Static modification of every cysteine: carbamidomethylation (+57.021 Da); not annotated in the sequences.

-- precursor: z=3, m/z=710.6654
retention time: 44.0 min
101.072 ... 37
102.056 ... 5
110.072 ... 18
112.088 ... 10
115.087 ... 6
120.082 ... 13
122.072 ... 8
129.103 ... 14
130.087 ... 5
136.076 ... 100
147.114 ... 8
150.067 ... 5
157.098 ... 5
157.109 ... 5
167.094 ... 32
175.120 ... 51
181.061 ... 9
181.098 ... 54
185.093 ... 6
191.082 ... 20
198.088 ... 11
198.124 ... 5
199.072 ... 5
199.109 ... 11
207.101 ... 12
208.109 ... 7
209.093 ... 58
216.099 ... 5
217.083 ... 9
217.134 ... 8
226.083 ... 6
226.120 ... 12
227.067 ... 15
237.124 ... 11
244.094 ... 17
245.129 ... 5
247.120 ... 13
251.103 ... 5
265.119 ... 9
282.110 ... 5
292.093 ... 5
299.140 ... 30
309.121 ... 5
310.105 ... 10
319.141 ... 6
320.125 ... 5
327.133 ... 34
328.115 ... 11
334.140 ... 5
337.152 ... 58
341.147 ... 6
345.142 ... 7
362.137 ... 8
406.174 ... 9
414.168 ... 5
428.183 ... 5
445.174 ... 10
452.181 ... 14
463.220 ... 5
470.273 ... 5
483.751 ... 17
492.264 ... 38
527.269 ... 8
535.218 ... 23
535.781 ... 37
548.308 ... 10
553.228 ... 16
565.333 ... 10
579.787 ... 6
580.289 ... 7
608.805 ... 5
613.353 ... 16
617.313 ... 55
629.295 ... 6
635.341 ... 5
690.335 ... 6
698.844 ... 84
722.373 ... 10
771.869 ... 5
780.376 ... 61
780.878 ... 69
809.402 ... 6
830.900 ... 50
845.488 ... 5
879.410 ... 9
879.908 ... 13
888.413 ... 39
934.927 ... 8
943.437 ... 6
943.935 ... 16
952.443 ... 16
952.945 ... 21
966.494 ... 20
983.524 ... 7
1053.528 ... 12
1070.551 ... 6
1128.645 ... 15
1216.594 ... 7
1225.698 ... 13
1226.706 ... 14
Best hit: EPQDTYYYSPFSSPHRR
P(correct): 99%
Lower-ranked matches: -
Elemental formula: C96H132N26O30
Cleavages seen: 10 of 16
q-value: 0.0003
Organism: Equus caballus
Precursor neutral mass: 2128.974 Da
Fragment assignments:
101.072  imm(Q)
102.056  a1
110.072  imm(H)
112.088  imm(R-NH3)
120.082  imm(F)
136.076  imm(Y)
157.098  internal-SP-CO
157.109  y1-H2O
175.120  y1
185.093  internal-SP
198.124  internal-PQ-CO
199.072  internal-DT-H2O
199.109  a2
209.093  b2-H2O
216.099  internal-QD-CO
217.083  internal-DT
217.134  internal-PF-CO
226.120  internal-PQ
237.124  internal-TY-CO
244.094  internal-QD
245.129  internal-PF
251.103  internal-YS
265.119  internal-TY
299.140  internal-YY-CO
327.133  internal-YY
337.152  b3-H2O
341.147  internal-PQD
345.142  internal-QDT
414.168  internal-YYS
428.183  internal-TYY
452.181  b4-H2O
483.751  y8-NH3²⁺
492.264  y8²⁺
527.269  y9-NH3²⁺
535.781  y9²⁺
548.308  y4-NH3
553.228  b5-H2O
565.333  y4
608.805  y10-NH3²⁺
617.313  y10²⁺
635.341  y5-NH3
690.335  y11-NH3²⁺
698.844  y11²⁺
722.373  y6-NH3
771.869  y12-NH3²⁺
780.376  y12²⁺
780.878  y12²⁺ iso1
830.900  y13²⁺
879.410  y14-H2O²⁺
879.908  y14-NH3²⁺
888.413  y14²⁺
943.437  y15-H2O²⁺
943.935  y15-NH3²⁺
952.443  y15²⁺
952.945  y15²⁺ iso1
966.494  y8-NH3
983.524  y8
1053.528  y9-NH3
1070.551  y9
1216.594  y10-NH3

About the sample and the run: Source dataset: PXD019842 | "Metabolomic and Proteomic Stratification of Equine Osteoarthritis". The sample was prepared from Equus caballus. Digestion: trypsin. Spectra from Q Exactive.